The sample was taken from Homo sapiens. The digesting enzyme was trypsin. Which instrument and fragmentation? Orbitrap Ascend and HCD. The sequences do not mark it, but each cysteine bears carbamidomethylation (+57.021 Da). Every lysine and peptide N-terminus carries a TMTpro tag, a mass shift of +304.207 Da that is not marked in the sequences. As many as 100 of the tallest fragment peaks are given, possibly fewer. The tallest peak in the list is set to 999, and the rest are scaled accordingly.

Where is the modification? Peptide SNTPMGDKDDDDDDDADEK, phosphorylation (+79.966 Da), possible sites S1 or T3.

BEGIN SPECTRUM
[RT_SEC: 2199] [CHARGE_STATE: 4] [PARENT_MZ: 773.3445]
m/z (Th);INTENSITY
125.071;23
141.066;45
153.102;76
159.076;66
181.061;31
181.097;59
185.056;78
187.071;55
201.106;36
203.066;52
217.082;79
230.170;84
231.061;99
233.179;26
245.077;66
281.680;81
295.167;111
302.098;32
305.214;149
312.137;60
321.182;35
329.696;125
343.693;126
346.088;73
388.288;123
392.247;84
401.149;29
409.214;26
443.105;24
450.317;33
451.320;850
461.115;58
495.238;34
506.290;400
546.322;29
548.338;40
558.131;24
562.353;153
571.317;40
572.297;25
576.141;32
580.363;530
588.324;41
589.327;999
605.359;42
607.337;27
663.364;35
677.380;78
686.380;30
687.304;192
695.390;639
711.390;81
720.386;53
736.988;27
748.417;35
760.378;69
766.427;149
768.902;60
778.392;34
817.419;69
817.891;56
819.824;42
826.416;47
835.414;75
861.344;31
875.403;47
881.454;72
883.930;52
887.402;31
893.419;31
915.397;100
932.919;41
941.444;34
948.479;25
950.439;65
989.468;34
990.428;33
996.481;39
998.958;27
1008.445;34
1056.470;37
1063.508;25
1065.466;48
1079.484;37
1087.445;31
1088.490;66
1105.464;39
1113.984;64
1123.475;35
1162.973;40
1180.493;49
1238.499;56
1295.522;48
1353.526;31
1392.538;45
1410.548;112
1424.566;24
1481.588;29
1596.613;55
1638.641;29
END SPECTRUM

The modified site is T3, giving SNT[Phospho]PMGDKDDDDDDDADEK. The evidence from b1+ at 392.247 and b2+ at 506.290 fits T3 and not S1.

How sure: very strong
Peak annotations: 159.076 -> int(DA-CO) | 187.071 -> int(DA) | 203.066 -> int(DD-CO) | 217.082 -> int(DE-CO) | 231.061 -> int(DD) | 245.077 -> int(DE) | 281.680 -> y2-H2O++ | 302.098 -> int(DDA) | 305.214 -> whole tag | 346.088 -> int(DDD) | 392.247 -> b1+ | 401.149 -> int(PMGD) | 451.320 -> y1+ | 461.115 -> int(DDDD) | 506.290 -> b2+ | 548.338 -> int(DK) | 562.353 -> y2-H2O+ | 580.363 -> y2+ | 589.327 -> b3-H3PO4+ | 605.359 -> int(GDK) | 663.364 -> int(DKD) | 677.380 -> y3-H2O+ | 686.380 -> b4-H3PO4+ | 687.304 -> b3+ | 695.390 -> y3+ | 711.390 -> b8-H3PO4++ | 720.386 -> int(GDKD) | 748.417 -> y4-H2O+ | 760.378 -> b8++ | 766.427 -> y4+ | 768.902 -> b9-H3PO4++ | 778.392 -> int(DKDD) | 817.419 -> b5-H3PO4+ | 817.891 -> b9++ | 826.416 -> b10-H3PO4++ | 875.403 -> b10++ | 881.454 -> y5+ | 883.930 -> b11-H3PO4++ | 887.402 -> a5+ | 915.397 -> b5+ | 932.919 -> b11++ | 941.444 -> b12-H3PO4++ | 948.479 -> int(PMGDKD) | 989.468 -> b7-H3PO4+ | 990.428 -> b12++ | 996.481 -> y6+ | 998.958 -> b13-H3PO4++ | 1056.470 -> b14-H3PO4++ | 1079.484 -> y14-H2O++ | 1087.445 -> b7+ | 1088.490 -> y14++ | 1105.464 -> b14++ | 1113.984 -> b15-H3PO4++ | 1162.973 -> b15++